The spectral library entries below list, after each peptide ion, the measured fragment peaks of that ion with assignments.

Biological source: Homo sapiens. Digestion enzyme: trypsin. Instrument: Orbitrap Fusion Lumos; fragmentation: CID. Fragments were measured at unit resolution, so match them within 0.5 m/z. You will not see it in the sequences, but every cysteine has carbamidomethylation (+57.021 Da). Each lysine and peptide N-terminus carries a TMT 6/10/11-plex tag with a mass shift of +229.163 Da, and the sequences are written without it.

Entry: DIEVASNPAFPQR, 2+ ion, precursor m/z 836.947
273.3: 826
345.2: 6113 "b1"
346.3: 1748
383.3: 2350 "y3-17"
400.3: 4382 "y3"
401.3: 1328 "y3 13C"
430.4: 1795 "a2"
458.3: 2925 "b2"
459.3: 954 "b2 13C"
547.3: 1677 "y4"
548.3: 859
559.4: 1402 "a3"
587.4: 9999 "b3"
588.4: 4611 "b3 13C"
658.5: 1285 "a4"
686.5: 5297 "b4"
687.5: 3330
715.5: 6132 "y6"
716.5: 5000
757.5: 5068 "b5"
758.5: 3525
784.0: 815
805.5: 1004
812.6: 1249 "y7-17"
813.5: 779 "y7-17 13C"
814.9: 703
816.6: 1398 "a6"
819.5: 760
828.7: 3877
829.5: 1214 "y7"
830.6: 842
844.5: 702 "b6"
845.6: 1225
916.6: 3593 "y8"
917.6: 4255
931.6: 754
940.6: 1819 "b7-18"
941.6: 1935 "b7-17"
958.6: 4689 "b7"
959.6: 6171
987.6: 4067 "y9"
988.6: 8900
1086.6: 3730 "y10"
1087.7: 8788
1126.7: 1687 "b9"
1127.7: 3540
1198.7: 857 "y11-17"
1215.7: 2678 "y11"
1216.8: 6850
1245.8: 720 "a10"
1246.8: 2182
1257.7: 702
1273.8: 2607 "b10"
1274.8: 7411
1328.8: 1612 "y12"
1329.8: 7763
1444.8: 2529
1499.0: 654 "b12"
1499.8: 1317
1515.9: 4130
1516.8: 3449
1517.9: 2149
1518.9: 3039
1519.9: 2964
Reliability: confident

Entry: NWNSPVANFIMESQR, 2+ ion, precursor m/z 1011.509
344.3: 1897 "b1"
390.2: 1494 "y3"
502.4: 1335 "a2"
530.4: 3105 "b2"
630.8: 1368
644.4: 3635 "b3"
645.4: 2167
650.4: 1621 "y5"
651.3: 1299
703.4: 1699 "a4"
714.5: 1174 "b4-17"
731.4: 3383 "b4"
732.4: 2937
763.5: 1312 "y6"
900.5: 1011
910.6: 1293 "y7 or b6-17"
911.5: 1180
927.6: 2800 "b6"
928.6: 2178
938.4: 968
980.1: 2065
981.3: 3393
985.0: 1056
989.2: 3427
989.9: 1832
991.1: 1416
994.2: 2732
995.1: 5449
996.0: 1066
997.2: 982
998.7: 908 "b7"
1003.3: 9999
1025.7: 1115
1067.6: 2820
1079.6: 1293
1080.6: 952
1095.7: 2228 "y9"
1096.7: 2556
1112.6: 1658 "b8"
1113.6: 2124
1204.7: 1185
1259.8: 1361 "b9"
1260.8: 2218
1291.7: 7328 "y11"
1292.7: 9232
1361.7: 904 "y12-17"
1372.9: 1067 "b10"
1373.8: 3034
1378.8: 2387 "y12"
1379.8: 6318
1476.7: 954
1492.8: 1604 "y13"
1493.8: 4091
1504.8: 1188
1633.9: 3767
1679.0: 917
1679.9: 4130
1793.9: 1705
1848.9: 2069
1864.9: 2088
1865.9: 2729
1867.0: 1360
1868.0: 2199
1869.0: 2190
Reliability: confident

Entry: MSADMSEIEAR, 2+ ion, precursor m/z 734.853
230.2: 996
246.2: 2505 "y2"
333.3: 516 "a1"
361.2: 1372 "b1"
417.8: 352
448.3: 807 "b2"
488.3: 2749 "y4"
491.4: 321 "a3"
504.3: 353
519.4: 569 "b3"
537.3: 368
633.7: 668
634.4: 9999 "b4"
658.6: 297
661.3: 315
662.0: 367
679.6: 303
684.1: 466
692.7: 614
699.2: 604
702.1: 1667
703.0: 5668
704.3: 988
705.1: 421
706.4: 482
710.9: 355
713.1: 583
713.9: 651
715.0: 466
717.1: 761
718.1: 807
719.1: 370
719.9: 752
723.1: 1014
725.9: 3684 "prec-18^2+"
765.4: 1184 "b5"
819.6: 312
834.4: 492 "b6-18"
835.5: 9110 "y7"
836.6: 411 "y7 13C"
845.7: 1091
846.5: 424
852.5: 1097 "b6"
895.8: 299
911.9: 5000
950.5: 1085 "y8"
953.5: 464 "a7"
963.4: 500 "b7-18"
981.5: 5649 "b7"
1021.5: 1084 "y9"
1030.6: 352
1094.6: 2016 "b8"
1108.6: 3764 "y10"
1205.7: 321 "b9-18"
1223.6: 8173 "b9"
1224.7: 307 "b9 13C"
1239.6: 1208
1293.7: 357
1294.7: 1642 "b10"
1310.7: 1844
1311.7: 2376
1312.6: 1136
1313.7: 1260
1314.7: 1721
Reliability: confident

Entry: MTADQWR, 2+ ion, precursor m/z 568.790
175.2: 287 "y1"
230.2: 745
312.8: 241
333.3: 289 "a1"
344.2: 404 "y2-17"
345.3: 506
361.2: 898 "y2 or b1"
376.3: 589
377.3: 215
395.3: 190
450.0: 233
454.3: 299
459.0: 302
462.5: 437
464.3: 234
471.3: 731 "y3-18"
472.3: 437
476.9: 581
489.3: 8642 "y3"
490.4: 260 "y3 13C"
505.4: 197 "a3"
507.1: 217
523.5: 426
532.8: 886
533.4: 531 "b3"
535.8: 198
536.9: 6948
539.0: 577
541.4: 463
544.8: 295
545.9: 196
546.8: 941
547.8: 814
550.7: 413
551.5: 313
552.3: 281
553.1: 214
553.8: 225
557.3: 1522
558.2: 309
560.0: 2475 "prec-18^2+"
562.9: 479
591.9: 258
604.4: 375 "y4"
624.4: 429
647.5: 218
648.4: 9999 "b4"
656.4: 235
665.5: 205
675.4: 364 "y5"
728.6: 264
753.5: 280
758.4: 260
776.4: 3447 "y6"
789.5: 376
792.6: 335
907.5: 616
934.6: 271 "a6"
962.6: 925 "b6"
978.5: 922
979.5: 1112
980.6: 579
981.6: 790
982.6: 721
Reliability: confident

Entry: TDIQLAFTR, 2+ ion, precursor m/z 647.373
230.2: 1256
259.1: 511 "y2-17"
303.2: 338 "a1"
331.3: 720 "b1"
344.3: 425
374.3: 297
376.3: 1822
388.2: 301
400.8: 901
402.3: 283
406.3: 958 "y3-17"
423.3: 508 "y3"
428.2: 284 "b2-18"
436.2: 355
446.3: 8593 "b2"
447.4: 1787 "b2 13C"
466.4: 418
477.3: 256 "y4-17"
489.4: 381
490.3: 259
491.3: 468
494.3: 901 "y4"
534.4: 1111
559.4: 1144 "b3"
607.4: 856 "y5"
615.3: 256
616.5: 833
617.5: 547
623.5: 1232
624.5: 407
625.5: 3371
626.6: 897
629.5: 1922
630.6: 281
631.5: 400
635.5: 377
636.9: 532
638.5: 4863 "prec-18^2+"
640.3: 442
687.5: 3283 "b4"
696.6: 314
725.7: 1052
735.5: 1451 "y6"
747.1: 608
756.6: 294
762.5: 271
768.3: 865
772.5: 321 "a5"
800.6: 2425 "b5"
848.6: 9999 "y7"
849.6: 481 "y7 13C"
871.6: 5117 "b6"
963.6: 1913 "y8"
1018.7: 2282 "b7"
1064.6: 1285
1075.7: 493
1101.7: 746 "b8-18"
1118.6: 291
1119.7: 1256 "b8"
1135.7: 2639
1136.7: 2629
1137.7: 1433
1138.7: 1937
1139.7: 1852
Reliability: confident